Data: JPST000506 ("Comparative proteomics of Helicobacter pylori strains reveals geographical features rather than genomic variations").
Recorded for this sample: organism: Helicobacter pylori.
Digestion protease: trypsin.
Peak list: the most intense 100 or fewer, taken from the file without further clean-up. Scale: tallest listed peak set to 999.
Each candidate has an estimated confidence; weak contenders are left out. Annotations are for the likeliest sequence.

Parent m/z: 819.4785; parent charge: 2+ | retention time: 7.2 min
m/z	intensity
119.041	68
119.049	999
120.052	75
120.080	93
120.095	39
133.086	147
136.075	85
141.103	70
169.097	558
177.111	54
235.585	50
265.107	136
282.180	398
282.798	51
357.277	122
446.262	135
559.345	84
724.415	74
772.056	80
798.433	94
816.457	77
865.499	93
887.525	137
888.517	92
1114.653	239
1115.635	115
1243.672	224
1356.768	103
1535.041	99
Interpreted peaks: a2 at 141.103, b2 at 169.097, b3 at 282.180, y4 at 446.262, y5 at 559.345, y8 at 887.525, y10 at 1114.653, y11 at 1243.672, y12 at 1356.768
Suggested sequence: PAILENLSQLLGLEK, probability 99%
Calculated mass: 1636.9400 Da
Mass error: +1.5 ppm
Intensity explained: 42%
Bonds covered: 7 of 14
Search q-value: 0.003
From protein: Bifunctional enzyme IspD/IspF (ispDF, O25664)
Protein positions: 356-370
Taxon: Helicobacter pylori
Precursor neutral mass: 1636.942 Da